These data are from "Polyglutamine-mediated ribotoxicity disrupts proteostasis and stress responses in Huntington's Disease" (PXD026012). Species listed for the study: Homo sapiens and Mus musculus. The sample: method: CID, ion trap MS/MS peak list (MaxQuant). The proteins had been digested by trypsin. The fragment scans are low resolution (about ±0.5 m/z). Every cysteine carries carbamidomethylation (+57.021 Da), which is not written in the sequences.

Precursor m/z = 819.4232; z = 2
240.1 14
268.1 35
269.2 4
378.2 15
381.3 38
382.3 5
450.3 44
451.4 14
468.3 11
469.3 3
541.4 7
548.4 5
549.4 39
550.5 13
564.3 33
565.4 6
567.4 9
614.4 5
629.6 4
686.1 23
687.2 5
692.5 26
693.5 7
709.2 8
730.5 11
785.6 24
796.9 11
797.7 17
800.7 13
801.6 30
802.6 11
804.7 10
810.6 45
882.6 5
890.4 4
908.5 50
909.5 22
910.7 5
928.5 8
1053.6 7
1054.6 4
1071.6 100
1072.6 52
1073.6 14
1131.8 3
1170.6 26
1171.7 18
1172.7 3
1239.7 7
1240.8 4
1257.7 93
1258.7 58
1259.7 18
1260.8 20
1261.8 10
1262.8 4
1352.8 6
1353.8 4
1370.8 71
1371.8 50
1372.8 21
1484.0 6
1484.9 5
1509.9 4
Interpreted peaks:
ion	m/z
a3	240.1
b3	268.1
b4	381.3
b4 iso1	382.3
b5-H2O	450.3
b5-H2O iso1	451.4
b5	468.3
b5 iso1	469.3
y11²⁺	629.6
y12²⁺	686.1
b7	692.5
b7 iso1	693.5
precursor-H2O²⁺	810.6
y8-H2O	928.5
y10	1170.6
y10 iso1	1171.7
y11-H2O	1239.7
y11	1257.7
y11 iso1	1258.7
y12-H2O	1352.8
y12	1370.8
y12 iso1	1371.8
Best candidate: AVPLSSHDDLDDILK
Chance of being right: 75%
Could also be: none of these, probability 25%
Measured neutral mass: 1636.832 Da